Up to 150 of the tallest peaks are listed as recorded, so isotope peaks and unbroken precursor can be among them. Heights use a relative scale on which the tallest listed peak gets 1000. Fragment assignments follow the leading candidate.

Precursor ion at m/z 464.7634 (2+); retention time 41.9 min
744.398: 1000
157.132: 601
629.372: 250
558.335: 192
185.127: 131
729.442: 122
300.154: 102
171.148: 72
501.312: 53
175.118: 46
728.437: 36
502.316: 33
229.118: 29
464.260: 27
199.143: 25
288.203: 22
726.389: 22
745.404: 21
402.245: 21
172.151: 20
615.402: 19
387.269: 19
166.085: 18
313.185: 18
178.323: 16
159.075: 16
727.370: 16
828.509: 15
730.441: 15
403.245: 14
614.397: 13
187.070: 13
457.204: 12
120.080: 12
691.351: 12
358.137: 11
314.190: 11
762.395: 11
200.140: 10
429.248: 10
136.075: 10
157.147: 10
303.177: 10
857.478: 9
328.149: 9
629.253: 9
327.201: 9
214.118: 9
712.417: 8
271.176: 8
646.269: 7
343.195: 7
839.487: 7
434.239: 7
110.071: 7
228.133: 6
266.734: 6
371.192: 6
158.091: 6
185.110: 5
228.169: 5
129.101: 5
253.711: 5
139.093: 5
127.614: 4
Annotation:
y1+ +R: 175.118
y2+ +L: 288.203
y3+ +V: 387.269
y4+ +N: 501.312
y5+ +G: 558.335
y6+ +A: 629.372
y7+ +D: 744.398
y8+ +I: 857.478
y8++: 429.248
b2+ +AI: 185.127
b3+ +D: 300.154
b4+ +A: 371.192
y1-NH3+: 158.091
y2-NH3+: 271.176
y7-H2O+: 726.389
y7-NH3+: 727.370
a2+: 157.132
a4+: 343.195
int(DA-CO): 159.075
int(DA): 187.070
int(NV): 214.118
int(ID): 229.118
int(NVL): 327.201
int(DAGN): 358.137
y4+ isotope: 502.316
y7+ isotope: 745.404
Best candidate: AIDAGNVLR 99%
Modified residues: none
Calculated mass: 927.5138 Da
Explained intensity: 80%
Bonds covered: 8 of 8
Order not fixed by the main ion series: none
Probably mixed in: VVNLVVQR/2 at m/z 463.79, with b2+ 199.143, y2+ 303.177, b3+ 313.185, y3+ 402.245, y5+ 614.397, y6+ 728.437

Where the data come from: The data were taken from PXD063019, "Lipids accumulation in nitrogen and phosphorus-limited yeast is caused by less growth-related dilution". Species in the dataset: Yarrowia lipolytica and Rhodotorula toruloides. Recorded for this sample: strain: IFO0880; material: cells; method: label-free data-dependent acquisition, Orbitrap Fusion Lumos. Enzyme: trypsin. Fragment ions were generated by HCD.